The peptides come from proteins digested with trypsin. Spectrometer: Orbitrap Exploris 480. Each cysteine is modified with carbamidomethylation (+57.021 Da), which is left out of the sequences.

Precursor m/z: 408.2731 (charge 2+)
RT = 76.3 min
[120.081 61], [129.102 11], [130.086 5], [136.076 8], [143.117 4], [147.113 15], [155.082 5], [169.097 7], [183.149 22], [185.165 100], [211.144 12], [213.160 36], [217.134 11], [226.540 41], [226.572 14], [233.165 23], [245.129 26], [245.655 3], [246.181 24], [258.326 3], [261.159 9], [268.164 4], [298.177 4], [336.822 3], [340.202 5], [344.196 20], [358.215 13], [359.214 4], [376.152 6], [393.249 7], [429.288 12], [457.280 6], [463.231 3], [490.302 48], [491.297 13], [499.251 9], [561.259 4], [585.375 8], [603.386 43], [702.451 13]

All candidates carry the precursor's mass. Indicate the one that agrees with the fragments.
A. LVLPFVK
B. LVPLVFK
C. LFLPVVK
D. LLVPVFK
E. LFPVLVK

LVLPFVK, candidate A. b and y ion matches: 8 for A, 5 for B, 4 for C, 5 for D and 6 for E.

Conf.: 0.99
Labelled peaks:
120.081: Imm-F
129.102: y(1)-H2O+
130.086: y(1)-NH3+
147.113: y(1)+
183.149: int. LP-CO
185.165: a(2)+
211.144: int. LP
213.160: b(2)+
217.134: int. PF-CO
245.129: int. PF
245.655: y(4)++
246.181: y(2)+
344.196: int. PFV
358.215: int. LPF
393.249: y(3)+
457.280: int. VLPF
490.302: y(4)+
603.386: y(5)+
702.451: y(6)+